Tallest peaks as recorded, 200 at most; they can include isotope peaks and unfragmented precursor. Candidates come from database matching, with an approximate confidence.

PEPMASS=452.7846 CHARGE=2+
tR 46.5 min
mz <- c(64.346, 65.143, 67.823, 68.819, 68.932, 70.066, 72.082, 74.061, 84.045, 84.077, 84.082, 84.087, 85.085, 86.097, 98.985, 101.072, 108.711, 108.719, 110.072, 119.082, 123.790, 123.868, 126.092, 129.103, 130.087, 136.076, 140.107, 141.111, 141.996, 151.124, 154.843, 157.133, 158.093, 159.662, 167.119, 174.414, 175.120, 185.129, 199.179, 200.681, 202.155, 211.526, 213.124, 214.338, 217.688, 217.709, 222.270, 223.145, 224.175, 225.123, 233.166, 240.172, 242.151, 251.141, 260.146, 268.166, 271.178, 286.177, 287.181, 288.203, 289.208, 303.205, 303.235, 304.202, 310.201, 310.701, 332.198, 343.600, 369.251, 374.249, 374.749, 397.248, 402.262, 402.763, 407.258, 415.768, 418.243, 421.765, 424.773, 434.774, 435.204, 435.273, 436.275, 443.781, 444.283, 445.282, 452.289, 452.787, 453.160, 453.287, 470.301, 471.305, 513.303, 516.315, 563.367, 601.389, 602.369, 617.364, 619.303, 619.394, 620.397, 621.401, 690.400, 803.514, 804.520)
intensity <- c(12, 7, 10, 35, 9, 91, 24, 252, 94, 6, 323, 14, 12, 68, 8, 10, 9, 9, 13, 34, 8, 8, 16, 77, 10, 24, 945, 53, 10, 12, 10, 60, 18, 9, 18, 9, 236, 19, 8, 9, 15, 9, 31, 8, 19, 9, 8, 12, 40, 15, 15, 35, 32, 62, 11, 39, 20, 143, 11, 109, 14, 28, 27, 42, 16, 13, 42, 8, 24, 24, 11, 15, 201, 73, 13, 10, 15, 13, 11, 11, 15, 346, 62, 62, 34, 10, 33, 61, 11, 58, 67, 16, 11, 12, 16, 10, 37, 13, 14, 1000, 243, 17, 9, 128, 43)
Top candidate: TAIK(prop)LFR 0.70; TAIK(prop)FLR 0.15; anything else 0.15
Annotated peaks for the leading candidate:
619.394 → y4
435.273 → y3
74.061 → a1
620.397 → y4 13C
175.120 → y1
402.262 → y6²⁺
286.177 → b3
803.514 → y6
402.763 → y6²⁺ 13C
86.097 → Imm-L/I
470.301 → b4
443.781 → p-H2O²⁺
436.275 → y3 13C
452.787 → p²⁺
157.133 → internal AI-CO
453.287 → p²⁺ 13C
804.520 → y6 13C
268.166 → b3-H2O
602.369 → y4-NH3
444.283 → p-H2O²⁺ 13C
369.251 → internal AIK(prop)
185.129 → internal AI
158.093 → y1-NH3
621.401 → y4 13C2
471.305 → b4 13C
310.201 → y4²⁺
418.243 → y3-NH3
287.181 → b3 13C
445.282 → internal K(prop)LF

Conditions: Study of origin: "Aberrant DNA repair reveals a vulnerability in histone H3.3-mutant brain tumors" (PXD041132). Taxon: Homo sapiens. Experimental condition: strain: U2OS; material: cells (histone gel bands from total extract). Proteolysis: trypsin. Spectra from Q Exactive HF, fragmentation method HCD.